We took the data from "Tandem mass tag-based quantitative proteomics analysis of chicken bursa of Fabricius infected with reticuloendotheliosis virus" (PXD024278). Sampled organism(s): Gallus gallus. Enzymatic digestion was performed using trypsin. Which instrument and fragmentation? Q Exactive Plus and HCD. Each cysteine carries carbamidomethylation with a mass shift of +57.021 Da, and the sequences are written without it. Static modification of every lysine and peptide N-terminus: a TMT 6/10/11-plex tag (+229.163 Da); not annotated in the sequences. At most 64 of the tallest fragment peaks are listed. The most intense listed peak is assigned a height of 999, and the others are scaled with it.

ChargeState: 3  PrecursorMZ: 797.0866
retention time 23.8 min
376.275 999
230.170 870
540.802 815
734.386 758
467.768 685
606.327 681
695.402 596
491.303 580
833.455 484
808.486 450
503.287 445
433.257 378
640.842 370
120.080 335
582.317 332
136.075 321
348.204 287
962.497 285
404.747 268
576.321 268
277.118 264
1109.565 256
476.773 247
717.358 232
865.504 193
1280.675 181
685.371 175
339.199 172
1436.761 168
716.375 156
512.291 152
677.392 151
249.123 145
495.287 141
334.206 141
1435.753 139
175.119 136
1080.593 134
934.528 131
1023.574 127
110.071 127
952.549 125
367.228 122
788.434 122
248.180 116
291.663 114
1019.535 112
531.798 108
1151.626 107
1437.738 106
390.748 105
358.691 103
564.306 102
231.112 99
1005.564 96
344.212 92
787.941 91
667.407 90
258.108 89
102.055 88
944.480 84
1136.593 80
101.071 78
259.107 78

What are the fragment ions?
101.071 → Imm-Q
102.055 → Imm-E
110.071 → Imm-H
120.080 → Imm-F
230.170 → tag ion
249.123 → int. EF-CO
258.108 → int. GAE
259.107 → int. EF-H2O
277.118 → int. EF
291.663 → b4++
339.199 → b5-H2O++
348.204 → b5++
358.691 → y4-H2O++
367.228 → b1
376.275 → y1
404.747 → b6++
433.257 → b7++
467.768 → b8-H2O++
476.773 → b8++
491.303 → y2
495.287 → b3
503.287 → b9-H2O++
512.291 → b9++
531.798 → b10-H2O++
540.802 → b10++
564.306 → b4-H2O
576.321 → b11++
582.317 → b4
606.327 → y3
640.842 → b12++
667.407 → a5
677.392 → b5-H2O
695.402 → b5
716.375 → y4-H2O
717.358 → y4-NH3
734.386 → y4
808.486 → b6
833.455 → y5
865.504 → b7
934.528 → b8-H2O
944.480 → y6-H2O
962.497 → y6
1005.564 → b9-H2O
1023.574 → b9
1080.593 → b10
1109.565 → y7
1151.626 → b11
1280.675 → b12

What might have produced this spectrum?
HGASLLGSAGAEFEVQDDK
Estimated probability: 99%
Competing matches: none

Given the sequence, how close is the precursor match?
The mass error is +2.2 ppm, as the calculated m/z is 797.0848.